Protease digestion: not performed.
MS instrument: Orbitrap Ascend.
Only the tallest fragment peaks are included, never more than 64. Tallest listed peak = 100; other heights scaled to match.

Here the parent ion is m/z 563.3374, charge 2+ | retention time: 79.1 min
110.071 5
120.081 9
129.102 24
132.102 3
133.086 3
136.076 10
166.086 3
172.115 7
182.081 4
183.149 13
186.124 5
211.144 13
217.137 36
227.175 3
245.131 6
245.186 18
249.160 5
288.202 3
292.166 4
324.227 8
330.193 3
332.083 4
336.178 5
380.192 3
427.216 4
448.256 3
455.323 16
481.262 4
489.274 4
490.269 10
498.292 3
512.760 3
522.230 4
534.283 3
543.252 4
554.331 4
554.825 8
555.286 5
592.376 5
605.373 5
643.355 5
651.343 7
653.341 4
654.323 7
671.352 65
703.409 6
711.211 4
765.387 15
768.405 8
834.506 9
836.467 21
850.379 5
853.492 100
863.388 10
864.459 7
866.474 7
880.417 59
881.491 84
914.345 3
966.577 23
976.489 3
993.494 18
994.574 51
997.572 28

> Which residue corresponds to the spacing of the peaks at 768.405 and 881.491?
Here the gap is 113.086, a match for leucine or isoleucine (L/I) with its residue mass of 113.084.

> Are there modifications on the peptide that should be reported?
None to report.

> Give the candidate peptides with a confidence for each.
KYLEHPLLL
Confidence in the match: 0.99

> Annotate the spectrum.
110.071,Imm-H
132.102,y1
136.076,Imm-Y
183.149,PL-CO internal
211.144,PL internal
227.175,y2-H2O
245.186,y2
292.166,b2
324.227,PLL internal
336.178,b5 2+
380.192,LEH internal
455.323,y4
489.274,b8-NH3 2+
554.331,precursor-H2O 2+
554.825,precursor-NH3 2+
592.376,y5
643.355,a5
653.341,b5-H2O
654.323,b5-NH3
671.352,b5
703.409,y6-H2O
768.405,b6
834.506,y7
853.492,a7
864.459,b7-NH3
881.491,b7
966.577,a8
994.574,b8
997.572,y8

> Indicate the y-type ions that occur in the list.
y1, y2, y4, y5, y7 and y8.

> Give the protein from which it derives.
Tubulin--tyrosine ligase (TTL, Q8NG68), residues 184 to 192.

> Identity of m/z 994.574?
The signal at m/z 994.574 is annotated b8: the first 8 residues (KYLEHPLL), charge 1+.